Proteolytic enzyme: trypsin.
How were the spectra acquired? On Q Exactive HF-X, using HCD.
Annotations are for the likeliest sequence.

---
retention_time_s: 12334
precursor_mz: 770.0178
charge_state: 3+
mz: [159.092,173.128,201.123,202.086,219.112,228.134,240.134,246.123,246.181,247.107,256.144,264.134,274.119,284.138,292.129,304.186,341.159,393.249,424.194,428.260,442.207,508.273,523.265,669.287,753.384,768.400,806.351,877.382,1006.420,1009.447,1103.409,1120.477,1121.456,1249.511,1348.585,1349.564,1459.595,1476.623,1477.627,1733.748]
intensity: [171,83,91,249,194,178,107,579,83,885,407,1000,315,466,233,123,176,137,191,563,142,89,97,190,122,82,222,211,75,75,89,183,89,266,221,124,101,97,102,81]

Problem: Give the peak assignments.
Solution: y2 +VK = 246.18, y3 +F = 393.25, y4 +D = 508.27, y5 +C(cm) = 669.29, y6 +H = 806.35, y7 +A = 877.38, y8 +E = 1006.42, y9 +N = 1120.48, y10 +E = 1249.51, y11 +V = 1348.59, y12 +Q = 1476.62, y15 +GTV = 1733.75, b2 +QY = 292.13, y12-NH3 = 1459.60, b2-H2O = 274.12, a2 = 264.13, int TV-CO = 173.13, int TV = 201.12, int VQ = 228.13, int PW-CO = 256.14, int PW = 284.14, int PWG = 341.16, int PWGT = 442.21, imm W = 159.09, y12 M+1 = 1477.63

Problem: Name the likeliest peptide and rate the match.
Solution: QYPWGTVQVENEAHC(cm)DFVK
Conf.: 99%
Close rivals: none close

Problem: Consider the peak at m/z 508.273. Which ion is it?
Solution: Identity of m/z 508.273: y4 - the last 4 residues (DFVK), charge 1+.

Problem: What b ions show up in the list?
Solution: b2.

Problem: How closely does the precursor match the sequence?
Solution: Computed m/z 770.0162, giving +2.1 ppm error.

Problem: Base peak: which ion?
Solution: The ion observed at m/z 264.134 is a2. It represents the first 2 residues (QY), charge 1+, minus CO.